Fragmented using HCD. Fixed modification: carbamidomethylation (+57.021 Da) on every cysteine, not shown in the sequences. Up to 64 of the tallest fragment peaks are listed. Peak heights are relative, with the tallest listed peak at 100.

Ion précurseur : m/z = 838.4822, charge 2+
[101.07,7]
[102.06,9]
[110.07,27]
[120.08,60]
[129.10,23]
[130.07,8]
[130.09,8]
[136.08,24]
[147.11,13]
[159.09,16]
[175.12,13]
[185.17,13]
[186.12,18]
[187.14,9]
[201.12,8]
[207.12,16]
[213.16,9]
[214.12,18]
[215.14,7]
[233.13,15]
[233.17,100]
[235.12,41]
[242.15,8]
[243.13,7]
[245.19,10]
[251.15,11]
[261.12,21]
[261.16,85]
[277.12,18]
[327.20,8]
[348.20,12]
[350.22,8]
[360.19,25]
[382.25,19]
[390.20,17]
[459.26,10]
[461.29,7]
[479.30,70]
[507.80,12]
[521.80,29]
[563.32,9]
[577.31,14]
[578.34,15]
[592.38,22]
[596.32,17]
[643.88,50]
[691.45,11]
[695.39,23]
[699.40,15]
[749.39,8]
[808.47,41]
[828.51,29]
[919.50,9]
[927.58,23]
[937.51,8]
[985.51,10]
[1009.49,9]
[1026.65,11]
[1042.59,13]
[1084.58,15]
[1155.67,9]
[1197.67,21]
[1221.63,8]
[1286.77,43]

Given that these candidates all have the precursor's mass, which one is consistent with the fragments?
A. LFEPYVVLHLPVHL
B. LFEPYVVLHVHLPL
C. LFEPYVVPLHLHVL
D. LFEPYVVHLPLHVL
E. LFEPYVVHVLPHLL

The answer is LFEPYVVHVLPHLL, option E. Compare the matched b and y ions: 8 for A, 10 for B, 8 for C, 10 for D and 16 for E.

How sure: secure, 99%
Explained peaks:
102.06,imm E
110.07,imm H
120.08,imm F
136.08,imm Y
185.17,int. VL-CO
207.12,int. PH-CO
213.16,int. VL
233.13,int. PY-CO
233.17,a_2
235.12,int. PH
245.19,y_2
251.15,int. HL
261.12,int. PY
261.16,b_2
277.12,int. FE
348.20,int. LPH
350.22,int. HVL
360.19,int. PYV
382.25,y_3
390.20,b_3
459.26,int. PYVV
461.29,y_4-H2O
479.30,y_4
592.38,y_5
596.32,int. PYVVH
643.88,y_11^2
691.45,y_6
695.39,int. PYVVHV
699.40,y_12-H2O^2
749.39,b_6
828.51,y_7
927.58,y_8
985.51,b_8
1026.65,y_9
1084.58,b_9
1197.67,b_10
1286.77,y_11